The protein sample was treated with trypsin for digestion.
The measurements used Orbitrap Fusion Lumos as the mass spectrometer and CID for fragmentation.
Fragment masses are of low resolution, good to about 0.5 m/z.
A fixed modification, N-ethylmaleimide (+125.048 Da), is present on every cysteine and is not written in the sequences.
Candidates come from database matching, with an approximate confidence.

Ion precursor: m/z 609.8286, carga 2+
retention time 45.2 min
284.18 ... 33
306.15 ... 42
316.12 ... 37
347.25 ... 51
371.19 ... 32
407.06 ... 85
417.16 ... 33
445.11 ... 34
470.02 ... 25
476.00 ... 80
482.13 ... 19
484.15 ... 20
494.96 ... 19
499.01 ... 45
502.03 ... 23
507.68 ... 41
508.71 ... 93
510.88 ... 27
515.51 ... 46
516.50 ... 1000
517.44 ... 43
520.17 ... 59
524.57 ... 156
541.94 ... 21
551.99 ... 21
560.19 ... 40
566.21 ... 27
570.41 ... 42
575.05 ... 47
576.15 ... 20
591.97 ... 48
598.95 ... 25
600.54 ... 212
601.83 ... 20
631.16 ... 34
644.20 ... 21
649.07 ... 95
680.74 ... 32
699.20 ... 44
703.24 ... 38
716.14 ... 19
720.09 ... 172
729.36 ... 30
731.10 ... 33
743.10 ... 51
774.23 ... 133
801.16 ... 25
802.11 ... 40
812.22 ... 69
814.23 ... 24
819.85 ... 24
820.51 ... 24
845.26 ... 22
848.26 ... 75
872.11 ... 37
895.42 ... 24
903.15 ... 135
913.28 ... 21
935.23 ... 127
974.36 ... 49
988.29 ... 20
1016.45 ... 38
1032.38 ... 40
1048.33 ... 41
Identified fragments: 284.18 (b3); 306.15 (y2); 371.19 (b4); 407.06 (y3); 482.13 (b5-NH3); 499.01 (b5); 520.17 (y4); 524.57 (y9++); 600.54 (precursor-H2O++); 631.16 (y5-H2O); 649.07 (y5); 699.20 (b7); 703.24 (y6-NH3); 720.09 (y6); 812.22 (b8); 848.26 (y7); 895.42 (b9-H2O); 913.28 (b9); 935.23 (y8); 1048.33 (y9)
ID: VALSQAELTMR
Assignment confidence: near certain
Modifications: none; Theoretical neutral mass: 1217.6438 Da; Matched intensity: 35%; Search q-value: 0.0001